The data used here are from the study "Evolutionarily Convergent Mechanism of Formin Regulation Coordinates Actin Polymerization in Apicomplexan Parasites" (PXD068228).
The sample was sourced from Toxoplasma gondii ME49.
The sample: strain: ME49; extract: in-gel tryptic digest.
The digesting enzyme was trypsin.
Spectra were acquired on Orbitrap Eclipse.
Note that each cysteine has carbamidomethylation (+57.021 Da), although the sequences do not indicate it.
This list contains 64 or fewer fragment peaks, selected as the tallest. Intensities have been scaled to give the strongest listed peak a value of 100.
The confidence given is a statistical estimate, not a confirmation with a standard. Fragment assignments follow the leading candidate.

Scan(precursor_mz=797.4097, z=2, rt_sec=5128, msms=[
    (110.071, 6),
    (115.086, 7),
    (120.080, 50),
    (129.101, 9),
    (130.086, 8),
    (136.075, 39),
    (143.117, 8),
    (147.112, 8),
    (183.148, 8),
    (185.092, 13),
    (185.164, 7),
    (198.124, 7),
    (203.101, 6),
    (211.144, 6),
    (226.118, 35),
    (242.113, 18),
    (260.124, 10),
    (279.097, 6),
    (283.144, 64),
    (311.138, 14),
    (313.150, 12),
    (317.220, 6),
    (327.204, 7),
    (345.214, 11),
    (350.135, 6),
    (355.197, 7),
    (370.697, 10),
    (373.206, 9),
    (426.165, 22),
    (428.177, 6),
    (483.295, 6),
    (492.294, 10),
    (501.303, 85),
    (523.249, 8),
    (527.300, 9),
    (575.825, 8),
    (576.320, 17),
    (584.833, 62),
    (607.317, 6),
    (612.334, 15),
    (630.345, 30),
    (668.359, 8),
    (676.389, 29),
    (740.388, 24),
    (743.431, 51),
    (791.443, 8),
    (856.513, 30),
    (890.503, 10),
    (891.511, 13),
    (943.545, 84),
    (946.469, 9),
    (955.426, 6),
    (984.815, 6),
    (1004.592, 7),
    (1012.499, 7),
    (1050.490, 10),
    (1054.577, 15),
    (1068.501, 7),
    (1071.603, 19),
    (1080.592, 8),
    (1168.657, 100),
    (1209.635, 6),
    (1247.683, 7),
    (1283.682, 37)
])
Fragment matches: 147.112 [y(1) +K]; 317.220 [y(3) +GL]; 501.303 [y(5) +PS]; 630.345 [y(6) +E]; 743.431 [y(7) +L]; 856.513 [y(8) +L]; 943.545 [y(9) +S]; 1071.603 [y(10) +Q]; 1168.657 [y(11) +P]; 584.833 [y(11)^2+]; 1283.682 [y(12) +D]; 311.138 [b(2) +FY]; 426.165 [b(3) +D]; 129.101 [y(1)-18]; 130.086 [y(1)-17]; 483.295 [y(5)-18]; 612.334 [y(6)-18]; 1054.577 [y(10)-17]; 527.300 [y(10)-18^2+]; 575.825 [y(11)-18^2+]; 576.320 [y(11)-17^2+]; 946.469 [b(8)-18]; 283.144 [a(2)]; 185.092 [int. PS]; 198.124 [int. PQ-28]; 226.118 [int. PQ]; 242.113 [int. PSG]; 279.097 [int. YD]; 313.150 [int. PQS]; 355.197 [int. PSGL]; 428.177 [int. DPQS]; 668.359 [int. PQSLLE]; 120.080 [imm. F]; 136.075 [imm. Y]
Proposed sequence: FYDPQSLLEPSGLK
Estimated confidence: firm, 99%
Chemical formula: C74H112N16O23; Cleavages seen: 10 of 13; Protein: Uncharacterized protein (TGME49_215220, S8EZC4); Protein's organism: Toxoplasma gondii; Precursor neutral mass: 1592.805 Da; Residues the ladder does not order: F1-Y2, P10-S11, G12-L13